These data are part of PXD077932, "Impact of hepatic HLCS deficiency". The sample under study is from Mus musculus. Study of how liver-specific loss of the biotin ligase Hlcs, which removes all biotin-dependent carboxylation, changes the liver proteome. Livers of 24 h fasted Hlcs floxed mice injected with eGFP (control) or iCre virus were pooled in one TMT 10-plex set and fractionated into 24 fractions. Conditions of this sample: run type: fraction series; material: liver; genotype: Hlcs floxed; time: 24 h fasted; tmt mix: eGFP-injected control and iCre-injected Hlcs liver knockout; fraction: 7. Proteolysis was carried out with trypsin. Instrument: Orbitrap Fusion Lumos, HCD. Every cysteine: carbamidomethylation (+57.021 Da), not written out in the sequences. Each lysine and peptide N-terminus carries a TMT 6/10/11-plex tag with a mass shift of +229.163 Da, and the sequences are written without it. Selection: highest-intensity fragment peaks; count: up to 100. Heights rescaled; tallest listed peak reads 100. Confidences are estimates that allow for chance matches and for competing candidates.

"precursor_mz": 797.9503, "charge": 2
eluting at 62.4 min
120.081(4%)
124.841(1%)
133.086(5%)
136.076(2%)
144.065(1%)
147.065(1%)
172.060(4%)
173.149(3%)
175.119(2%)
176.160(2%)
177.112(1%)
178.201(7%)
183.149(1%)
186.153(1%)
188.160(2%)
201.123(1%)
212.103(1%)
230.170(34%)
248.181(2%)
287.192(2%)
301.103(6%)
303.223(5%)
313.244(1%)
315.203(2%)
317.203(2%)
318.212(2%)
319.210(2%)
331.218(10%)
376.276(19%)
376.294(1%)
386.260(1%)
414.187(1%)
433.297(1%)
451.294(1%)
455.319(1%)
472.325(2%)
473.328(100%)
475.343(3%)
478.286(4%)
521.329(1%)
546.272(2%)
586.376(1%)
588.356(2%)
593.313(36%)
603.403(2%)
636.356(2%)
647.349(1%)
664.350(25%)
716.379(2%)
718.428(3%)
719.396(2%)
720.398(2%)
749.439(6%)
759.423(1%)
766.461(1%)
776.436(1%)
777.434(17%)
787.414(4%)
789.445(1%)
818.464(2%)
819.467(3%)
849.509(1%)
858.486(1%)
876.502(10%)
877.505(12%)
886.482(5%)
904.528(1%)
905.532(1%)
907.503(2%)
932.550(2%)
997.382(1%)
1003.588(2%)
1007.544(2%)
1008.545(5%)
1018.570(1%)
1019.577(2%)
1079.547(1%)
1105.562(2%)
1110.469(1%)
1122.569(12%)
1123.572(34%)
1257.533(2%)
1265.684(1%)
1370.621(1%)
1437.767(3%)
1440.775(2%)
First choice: TFDAIVMDPK - 99%
Mods: only the fixed ones
Chemical formula: C67[13C]8H121N13[15N]2O20S
Calculated monoisotopic mass: 1593.8842 Da
Explained intensity: 63%
Bonds covered: 9 of 9
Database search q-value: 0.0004
From protein: Protein disulfide-isomerase A4 (Pdia4, P08003)
Organism: Mus musculus
Order not shown by the fragments: none
Annotation:
mz,ion
120.081,immonium F
230.170,tag ion
303.223,a(1)
331.218,b(1)
376.276,y(1)
455.319,y(2)-H2O
473.328,y(2)
478.286,b(2)
588.356,y(3)
593.313,b(3)
636.356,a(4)
664.350,b(4)
719.396,y(4)
749.439,a(5)
759.423,b(5)-H2O
777.434,b(5)
818.464,y(5)
858.486,b(6)-H2O
876.502,b(6)
1007.544,b(7)
1122.569,b(8)